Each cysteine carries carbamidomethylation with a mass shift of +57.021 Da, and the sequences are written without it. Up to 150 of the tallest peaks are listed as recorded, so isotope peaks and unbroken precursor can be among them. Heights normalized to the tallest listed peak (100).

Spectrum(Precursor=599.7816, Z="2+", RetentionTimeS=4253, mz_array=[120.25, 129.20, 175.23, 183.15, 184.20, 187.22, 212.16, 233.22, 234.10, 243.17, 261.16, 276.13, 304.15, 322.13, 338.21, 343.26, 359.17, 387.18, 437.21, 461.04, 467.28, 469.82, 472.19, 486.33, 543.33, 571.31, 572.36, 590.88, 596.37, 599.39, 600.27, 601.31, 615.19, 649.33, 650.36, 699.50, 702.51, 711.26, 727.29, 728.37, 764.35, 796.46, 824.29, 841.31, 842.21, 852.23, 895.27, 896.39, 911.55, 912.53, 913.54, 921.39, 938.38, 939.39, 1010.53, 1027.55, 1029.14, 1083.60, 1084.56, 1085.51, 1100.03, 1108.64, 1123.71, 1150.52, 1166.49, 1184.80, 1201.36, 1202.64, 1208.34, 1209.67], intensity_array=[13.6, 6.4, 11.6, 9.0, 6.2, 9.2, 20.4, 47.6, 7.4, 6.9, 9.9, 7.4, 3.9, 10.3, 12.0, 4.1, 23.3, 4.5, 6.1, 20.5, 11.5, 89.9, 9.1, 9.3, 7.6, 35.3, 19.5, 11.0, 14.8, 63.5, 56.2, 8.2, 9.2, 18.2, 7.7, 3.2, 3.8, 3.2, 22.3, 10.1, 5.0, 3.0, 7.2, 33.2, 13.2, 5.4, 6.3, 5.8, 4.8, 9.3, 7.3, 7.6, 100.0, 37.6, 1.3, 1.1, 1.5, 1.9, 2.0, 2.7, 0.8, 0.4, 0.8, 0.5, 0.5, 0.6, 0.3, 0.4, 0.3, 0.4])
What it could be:
  LFPNMEEYR	0.99
Molecular formula: C54H79N13O16S
Intensity explained: 52%
Bond coverage: 8 of 8
Protein: Apolipoprotein B-100 (apoba, A0A8N7T7N7)
Species: Danio rerio
Neutral mass: 1197.549 Da
Assigned peaks:
938.38: y7
469.82: y7(2+)
233.22: a2
939.39: y7+i
841.31: y6
727.29: y5
596.37: y4
120.25: Imm-F
842.21: y6+i
338.21: y2
175.23: y1
467.28: y3
590.88: p-H2O(2+)
728.37: y5+i
261.16: b2
472.19: b4
921.39: y7-NH3
543.33: y8(2+)
824.29: y6-NH3
243.17: b2-H2O
1085.51: y8

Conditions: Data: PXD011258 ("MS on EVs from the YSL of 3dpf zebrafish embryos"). The sample originates from Danio rerio. Sample conditions: material: extracellular vesicles. The proteins had been digested by trypsin. Instrument: LTQ Orbitrap, HCD. Fragment masses are of low resolution, good to about 0.5 m/z.